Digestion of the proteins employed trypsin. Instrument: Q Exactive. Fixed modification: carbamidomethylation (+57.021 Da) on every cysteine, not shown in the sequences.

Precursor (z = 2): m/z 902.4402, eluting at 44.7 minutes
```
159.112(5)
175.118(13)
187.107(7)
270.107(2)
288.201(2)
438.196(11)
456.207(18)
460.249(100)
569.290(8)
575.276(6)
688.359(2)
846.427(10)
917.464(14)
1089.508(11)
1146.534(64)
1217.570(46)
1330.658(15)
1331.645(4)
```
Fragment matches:
175.118  y1 +R
460.249  y4 +PST
575.276  y5 +D
688.359  y6 +L
846.427  y8 +SA
917.464  y9 +A
1089.508  y11 +GD
1146.534  y12 +G
1217.570  y13 +A
1330.658  y14 +L
187.107  b2 +SV
456.207  b5-H2O
569.290  b6-H2O
159.112  a2
Candidates, best first:
1) SVESALAGGDASALDPSTR - near certain, 99%
Precursor mass error: +0.7 ppm
Share of listed intensity explained: 94%
Cleavages seen: 11 of 18
Neutral mass: 1802.866 Da
Residues whose order the peaks leave open: S1-V2, E3-A5, G9-D10, S12-A13, P16-T18